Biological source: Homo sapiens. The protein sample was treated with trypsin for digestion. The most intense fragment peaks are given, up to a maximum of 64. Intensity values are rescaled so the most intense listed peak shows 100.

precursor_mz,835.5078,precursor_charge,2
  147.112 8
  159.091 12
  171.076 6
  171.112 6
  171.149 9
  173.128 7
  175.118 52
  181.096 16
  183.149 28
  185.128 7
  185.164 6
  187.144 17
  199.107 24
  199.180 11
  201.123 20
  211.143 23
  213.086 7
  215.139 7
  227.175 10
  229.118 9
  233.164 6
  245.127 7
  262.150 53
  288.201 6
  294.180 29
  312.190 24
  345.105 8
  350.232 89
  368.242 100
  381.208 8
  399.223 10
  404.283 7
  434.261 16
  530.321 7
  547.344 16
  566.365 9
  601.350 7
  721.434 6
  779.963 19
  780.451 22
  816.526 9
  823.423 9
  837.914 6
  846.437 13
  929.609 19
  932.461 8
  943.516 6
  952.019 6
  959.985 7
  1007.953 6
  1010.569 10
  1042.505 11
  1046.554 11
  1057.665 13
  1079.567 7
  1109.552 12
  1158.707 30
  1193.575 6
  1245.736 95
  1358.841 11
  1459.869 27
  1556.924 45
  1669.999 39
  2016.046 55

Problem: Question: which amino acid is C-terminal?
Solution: Residue: lysine (K).

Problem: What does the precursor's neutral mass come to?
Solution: 1669.001 Da, i.e. (m/z − 1.00728) × 2.

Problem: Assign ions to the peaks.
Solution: 147.11 (y1 +K) | 434.26 (y4 +STV) | 547.34 (y5 +L) | 816.53 (y7 +K(fo)I) | 929.61 (y8 +L) | 1057.67 (y9 +Q) | 1158.71 (y10 +T) | 1245.74 (y11 +S) | 1358.84 (y12 +I) | 1459.87 (y13 +T) | 1556.92 (y14 +P) | 211.14 (b2 +IP) | 312.19 (b3 +T) | 1010.57 (b9) | 530.32 (y5-NH3) | 721.43 (y13-H2O++) | 294.18 (b3-H2O) | 183.15 (a2) | 1670.00 (precursor) | 399.22 (internal PTIS)

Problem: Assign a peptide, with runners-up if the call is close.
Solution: IPTISTQLK(fo)ILSTVK - 90%